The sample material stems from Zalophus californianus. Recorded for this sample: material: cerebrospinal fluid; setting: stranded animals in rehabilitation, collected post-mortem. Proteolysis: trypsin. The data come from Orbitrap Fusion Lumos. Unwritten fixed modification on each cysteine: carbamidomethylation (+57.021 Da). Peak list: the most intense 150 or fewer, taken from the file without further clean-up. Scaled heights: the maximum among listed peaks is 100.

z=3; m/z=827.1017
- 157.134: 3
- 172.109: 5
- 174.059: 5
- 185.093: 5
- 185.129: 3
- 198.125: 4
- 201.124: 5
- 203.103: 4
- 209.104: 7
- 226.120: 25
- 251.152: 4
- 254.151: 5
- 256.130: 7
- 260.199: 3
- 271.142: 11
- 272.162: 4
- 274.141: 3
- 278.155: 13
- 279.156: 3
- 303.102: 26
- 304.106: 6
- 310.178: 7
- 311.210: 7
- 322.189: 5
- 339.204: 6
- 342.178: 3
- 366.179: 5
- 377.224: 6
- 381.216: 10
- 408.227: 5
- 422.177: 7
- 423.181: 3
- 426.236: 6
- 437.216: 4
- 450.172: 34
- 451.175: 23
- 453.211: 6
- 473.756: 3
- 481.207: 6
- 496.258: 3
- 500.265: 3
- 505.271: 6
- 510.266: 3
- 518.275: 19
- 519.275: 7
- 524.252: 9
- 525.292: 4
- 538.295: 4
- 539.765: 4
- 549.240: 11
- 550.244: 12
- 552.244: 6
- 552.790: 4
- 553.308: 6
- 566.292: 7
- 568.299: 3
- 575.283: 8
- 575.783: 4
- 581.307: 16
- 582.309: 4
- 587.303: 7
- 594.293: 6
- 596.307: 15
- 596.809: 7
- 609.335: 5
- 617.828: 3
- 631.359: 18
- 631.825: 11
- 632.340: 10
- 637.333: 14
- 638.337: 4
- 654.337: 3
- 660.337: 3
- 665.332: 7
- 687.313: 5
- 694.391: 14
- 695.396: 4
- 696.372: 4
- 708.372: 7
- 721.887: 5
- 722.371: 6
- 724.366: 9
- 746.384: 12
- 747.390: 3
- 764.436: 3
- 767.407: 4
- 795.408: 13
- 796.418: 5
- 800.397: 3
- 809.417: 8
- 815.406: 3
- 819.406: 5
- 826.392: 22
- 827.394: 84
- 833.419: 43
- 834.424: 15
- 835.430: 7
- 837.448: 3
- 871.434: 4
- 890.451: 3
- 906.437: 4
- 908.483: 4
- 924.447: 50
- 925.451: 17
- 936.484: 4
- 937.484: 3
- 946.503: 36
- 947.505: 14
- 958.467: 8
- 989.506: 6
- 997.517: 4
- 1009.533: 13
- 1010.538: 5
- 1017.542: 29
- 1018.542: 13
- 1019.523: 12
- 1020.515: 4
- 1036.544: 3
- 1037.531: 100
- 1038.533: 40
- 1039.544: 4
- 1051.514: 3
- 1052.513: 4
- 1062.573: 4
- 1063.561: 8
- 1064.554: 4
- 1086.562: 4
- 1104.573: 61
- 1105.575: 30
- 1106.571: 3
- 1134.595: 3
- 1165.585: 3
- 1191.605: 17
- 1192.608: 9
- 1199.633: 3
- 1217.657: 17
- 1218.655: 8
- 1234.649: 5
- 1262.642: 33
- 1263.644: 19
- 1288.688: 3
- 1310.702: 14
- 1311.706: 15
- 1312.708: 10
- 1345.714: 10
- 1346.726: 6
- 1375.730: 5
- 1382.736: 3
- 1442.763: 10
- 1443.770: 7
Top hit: TTAVAHIDDLPGALSALSDLHAYK, near certain
Formula: C110H175N29O36; Monoisotopic mass: 2478.2755 Da; Precursor error: +3.2 ppm; Explained intensity: 62%; Bonds covered: 19 of 23; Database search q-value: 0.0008; Termini: one end was not made by the enzyme; Order not fixed by the main ion series: V4-H6, Y23-K24
Assigned peaks: 157.134: AL-CO internal, 185.093: b(2)-H2O+, 185.129: AL internal, 201.124: LS internal, 203.103: b(2)+, 209.104: AH internal, 226.120: PGA internal, 251.152: HI internal, 254.151: TAV-H2O internal, 256.130: b(3)-H2O+, 272.162: TAV internal, 274.141: b(3)+, 310.178: y(2)+, 322.189: AHI internal, 339.204: LPGA internal, 366.179: HID internal, 381.216: y(3)+, 426.236: b(5)-H2O+, 437.216: AHID internal, 453.211: SDLH internal, 473.756: y(8)++, 481.207: HIDD internal, 500.265: y(9)-H2O++, 510.266: b(10)-H2O++, 518.275: y(4)+, 519.275: y(4)+ isotope, 552.790: y(10)++, 553.308: a(6)+, 581.307: b(6)+, 582.309: b(6)+ isotope, 587.303: b(12)-H2O++, 596.307: b(12)++, 596.809: b(12)++ isotope, 609.335: y(11)++, 631.359: y(5)+, 631.825: b(13)++, 694.391: b(7)+, 695.396: b(7)+ isotope, 721.887: y(14)++, 746.384: y(6)+, 747.390: y(6)+ isotope, 767.407: b(16)++, 809.417: b(8)+, 815.406: y(7)-H2O+, 833.419: y(7)+, 834.424: y(7)+ isotope, 835.430: y(7)+ 2nd isotope, 906.437: b(9)-H2O+, 924.447: b(9)+, 925.451: b(9)+ isotope, 946.503: y(8)+, 947.505: y(8)+ isotope, 1009.533: y(19)-H2O++, 1017.542: y(9)+, 1018.542: y(9)+ isotope, 1019.523: b(10)-H2O+, 1037.531: b(10)+, 1038.533: b(10)+ isotope, 1039.544: b(10)+ 2nd isotope, 1086.562: y(10)-H2O+, 1104.573: y(10)+, 1105.575: y(10)+ isotope, 1106.571: y(10)+ 2nd isotope, 1191.605: b(12)+, 1192.608: b(12)+ isotope, 1217.657: y(11)+, 1218.655: y(11)+ isotope, 1234.649: a(13)+, 1262.642: b(13)+, 1263.644: b(13)+ isotope, 1288.688: y(12)+, 1345.714: y(13)+, 1346.726: y(13)+ isotope, 1375.730: b(14)+, 1442.763: y(14)+, 1443.770: y(14)+ isotope